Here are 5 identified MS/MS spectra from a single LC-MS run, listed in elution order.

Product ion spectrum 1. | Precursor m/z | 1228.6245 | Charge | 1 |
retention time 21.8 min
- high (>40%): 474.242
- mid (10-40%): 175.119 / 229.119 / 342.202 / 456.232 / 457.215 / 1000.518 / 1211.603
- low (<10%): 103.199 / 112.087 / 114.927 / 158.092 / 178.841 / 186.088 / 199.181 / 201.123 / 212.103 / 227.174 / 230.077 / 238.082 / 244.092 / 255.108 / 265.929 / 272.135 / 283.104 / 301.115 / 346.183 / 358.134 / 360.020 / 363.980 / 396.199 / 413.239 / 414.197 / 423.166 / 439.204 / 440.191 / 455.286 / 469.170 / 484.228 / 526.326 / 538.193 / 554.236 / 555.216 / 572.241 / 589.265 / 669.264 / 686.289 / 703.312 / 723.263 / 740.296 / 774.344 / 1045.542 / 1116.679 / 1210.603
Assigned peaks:
ion	m/z
imm R-NH3	112.09
AN-CO internal	158.09
y1	175.12
AN internal	186.09
II-CO internal	199.18
a2	201.12
II internal	227.17
b2	229.12
ND internal	230.08
DQ internal	244.09
AND internal	301.12
b3	342.20
y3	346.18
NDQ internal	358.13
IAND internal	414.20
b4	455.29
y4-H2O	456.23
y4	474.24
b5	526.33
y5-NH3	572.24
y5	589.27
y6-NH3	686.29
y6	703.31
y7	774.34
y9	1000.52
parent-NH3	1211.60
Candidates, best first:
* VEIIANDQGNR (0.99)
Modifications: none
Error: -2.9 ppm
Backbone bonds with an ion: 8 of 10
Observed mass: 1227.617 Da

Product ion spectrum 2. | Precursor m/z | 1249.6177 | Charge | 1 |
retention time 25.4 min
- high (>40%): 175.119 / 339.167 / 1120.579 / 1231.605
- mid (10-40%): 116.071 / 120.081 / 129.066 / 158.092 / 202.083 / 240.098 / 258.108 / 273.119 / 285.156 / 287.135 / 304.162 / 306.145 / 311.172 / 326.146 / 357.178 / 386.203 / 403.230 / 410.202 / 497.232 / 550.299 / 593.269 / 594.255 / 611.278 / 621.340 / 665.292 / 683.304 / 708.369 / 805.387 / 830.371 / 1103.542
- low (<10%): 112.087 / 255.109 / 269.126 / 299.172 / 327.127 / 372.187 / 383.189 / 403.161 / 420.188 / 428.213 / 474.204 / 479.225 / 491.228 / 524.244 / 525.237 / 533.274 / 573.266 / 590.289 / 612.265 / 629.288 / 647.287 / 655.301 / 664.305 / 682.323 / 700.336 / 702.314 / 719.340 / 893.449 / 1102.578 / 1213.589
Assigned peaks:
ion	m/z
imm R-NH3	112.09
imm F	120.08
y1	175.12
NS internal	202.08
ANS-H2O internal	255.11
b2	258.11
ANS internal	273.12
VAN internal	285.16
QVA internal	299.17
y2	304.16
SAF internal	306.15
b3	357.18
VANS internal	372.19
y3	403.23
NSAF internal	420.19
b4	428.21
b5-H2O	524.24
b5-NH3	525.24
y4	550.30
b6-H2O	611.28
b6-NH3	612.27
y5	621.34
b6	629.29
b7-H2O	682.32
b7-NH3	683.30
b7	700.34
y6	708.37
y7-NH3	805.39
b8-NH3	830.37
y8	893.45
y10-H2O	1102.58
y10-NH3	1103.54
y10	1120.58
parent-H2O	1231.61
Candidates, best first:
* EQVANSAFVER (0.99)
Modifications: none
Error: +0.4 ppm
Backbone bonds with an ion: 10 of 10
Protein's organism: Mus musculus
Observed mass: 1248.610 Da

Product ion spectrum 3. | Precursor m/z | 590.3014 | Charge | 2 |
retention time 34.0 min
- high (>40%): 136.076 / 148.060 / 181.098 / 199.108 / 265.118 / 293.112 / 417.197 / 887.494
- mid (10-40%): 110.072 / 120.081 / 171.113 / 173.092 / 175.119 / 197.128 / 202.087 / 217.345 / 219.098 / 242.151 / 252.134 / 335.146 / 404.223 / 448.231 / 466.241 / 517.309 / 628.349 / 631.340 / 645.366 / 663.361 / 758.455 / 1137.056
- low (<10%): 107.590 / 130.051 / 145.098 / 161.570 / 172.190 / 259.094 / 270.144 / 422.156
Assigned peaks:
ion	m/z
imm Y	136.08
TA-CO internal	145.10
TA internal	173.09
y1	175.12
LQ internal	242.15
EE internal	259.09
a2	265.12
b2	293.11
y4	404.22
b3	422.16
y5	517.31
y6-NH3	628.35
y6	645.37
y7	758.46
y8	887.49
Candidates, best first:
* YEELQITAGR (0.90)
Modifications: none
Error: -4.2 ppm
Backbone bonds with an ion: 6 of 9
Observed mass: 1178.588 Da

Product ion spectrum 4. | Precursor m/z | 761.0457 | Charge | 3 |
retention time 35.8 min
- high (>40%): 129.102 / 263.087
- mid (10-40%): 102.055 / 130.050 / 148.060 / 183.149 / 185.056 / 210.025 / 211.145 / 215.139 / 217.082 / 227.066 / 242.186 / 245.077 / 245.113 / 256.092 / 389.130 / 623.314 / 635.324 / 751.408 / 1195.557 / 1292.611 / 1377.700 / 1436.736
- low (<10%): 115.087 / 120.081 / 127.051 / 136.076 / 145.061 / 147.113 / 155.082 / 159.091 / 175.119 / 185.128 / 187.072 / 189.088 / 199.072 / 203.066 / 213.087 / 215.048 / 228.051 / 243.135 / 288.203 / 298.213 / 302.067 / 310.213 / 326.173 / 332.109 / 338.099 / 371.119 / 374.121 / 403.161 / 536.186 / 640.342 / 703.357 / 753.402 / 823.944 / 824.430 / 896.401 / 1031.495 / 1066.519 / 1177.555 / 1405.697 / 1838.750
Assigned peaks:
ion	m/z
imm E	102.06
y1	175.12
a2	189.09
b2-H2O	199.07
b2	217.08
y2	288.20
b13++	703.36
a13	1377.70
b13	1405.70
Candidates, best first:
* TDPPKTHVTHHPGSEGDVTLR (0.90)
Modifications: none
Error: -4.1 ppm
Backbone bonds with an ion: 4 of 20
Protein's organism: Mus musculus
Observed mass: 2280.115 Da

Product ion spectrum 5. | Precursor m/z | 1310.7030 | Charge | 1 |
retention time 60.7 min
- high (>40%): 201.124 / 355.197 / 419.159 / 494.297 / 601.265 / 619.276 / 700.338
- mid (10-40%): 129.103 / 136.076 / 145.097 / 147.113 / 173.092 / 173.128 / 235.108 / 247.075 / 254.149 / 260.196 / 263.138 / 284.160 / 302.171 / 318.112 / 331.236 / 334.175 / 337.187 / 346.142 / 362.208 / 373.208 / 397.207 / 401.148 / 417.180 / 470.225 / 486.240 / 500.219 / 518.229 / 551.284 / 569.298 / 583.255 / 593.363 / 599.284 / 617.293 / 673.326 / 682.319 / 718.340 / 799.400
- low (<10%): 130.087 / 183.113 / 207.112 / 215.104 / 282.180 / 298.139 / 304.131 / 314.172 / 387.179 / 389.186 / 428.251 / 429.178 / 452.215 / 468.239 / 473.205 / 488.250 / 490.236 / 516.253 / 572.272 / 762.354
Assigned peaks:
ion	m/z
y1-H2O	129.10
imm Y	136.08
y1	147.11
a2	173.13
b2	201.12
y2	260.20
b3	302.17
TAM internal	304.13
DVV internal	314.17
AMD internal	318.11
y3	331.24
VYA internal	334.18
MDV internal	346.14
VVY internal	362.21
b4	373.21
AMDV internal	417.18
TAMD internal	419.16
y4	494.30
y5	593.36
b6-H2O	601.27
b6	619.28
b7-H2O	700.34
b7	718.34
b8-H2O	799.40
Candidates, best first:
* TVTAMDVVYALK (0.99)
Modifications: none
Error: +0.4 ppm
Backbone bonds with an ion: 9 of 11
Observed mass: 1309.696 Da

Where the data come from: Species sampled: Mus musculus. enzyme=trypsin. The mass spectrometer used for acquisition was Q Exactive HF.